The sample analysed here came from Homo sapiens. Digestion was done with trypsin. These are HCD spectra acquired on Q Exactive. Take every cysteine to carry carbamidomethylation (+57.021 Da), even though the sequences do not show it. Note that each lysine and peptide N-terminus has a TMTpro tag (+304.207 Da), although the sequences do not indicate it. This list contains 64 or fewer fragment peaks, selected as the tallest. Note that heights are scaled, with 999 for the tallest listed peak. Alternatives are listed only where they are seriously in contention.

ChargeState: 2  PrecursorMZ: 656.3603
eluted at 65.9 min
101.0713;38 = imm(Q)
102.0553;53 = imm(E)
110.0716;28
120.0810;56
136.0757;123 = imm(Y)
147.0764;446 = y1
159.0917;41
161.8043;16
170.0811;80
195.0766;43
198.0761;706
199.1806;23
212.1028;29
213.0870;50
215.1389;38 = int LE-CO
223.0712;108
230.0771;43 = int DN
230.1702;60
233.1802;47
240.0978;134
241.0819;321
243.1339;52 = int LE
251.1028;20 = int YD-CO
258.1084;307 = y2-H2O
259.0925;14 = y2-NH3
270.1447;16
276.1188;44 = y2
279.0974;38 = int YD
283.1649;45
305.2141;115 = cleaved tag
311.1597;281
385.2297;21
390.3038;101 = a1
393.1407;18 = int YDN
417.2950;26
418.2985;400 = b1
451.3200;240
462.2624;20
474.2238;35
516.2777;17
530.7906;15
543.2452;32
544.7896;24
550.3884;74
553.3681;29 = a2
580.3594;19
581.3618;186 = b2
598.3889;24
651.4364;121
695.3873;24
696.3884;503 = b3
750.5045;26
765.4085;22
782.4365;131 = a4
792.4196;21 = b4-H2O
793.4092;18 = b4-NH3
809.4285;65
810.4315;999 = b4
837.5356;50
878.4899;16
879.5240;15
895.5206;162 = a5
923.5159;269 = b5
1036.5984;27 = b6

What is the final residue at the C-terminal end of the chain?
Q, glutamine.

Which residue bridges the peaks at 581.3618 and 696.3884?
The peaks are 115.0266 apart, matching aspartate (D) with residue mass 115.0269.

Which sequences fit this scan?
LYDNLLEQ (confident)

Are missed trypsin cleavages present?
Missed cleavages: none.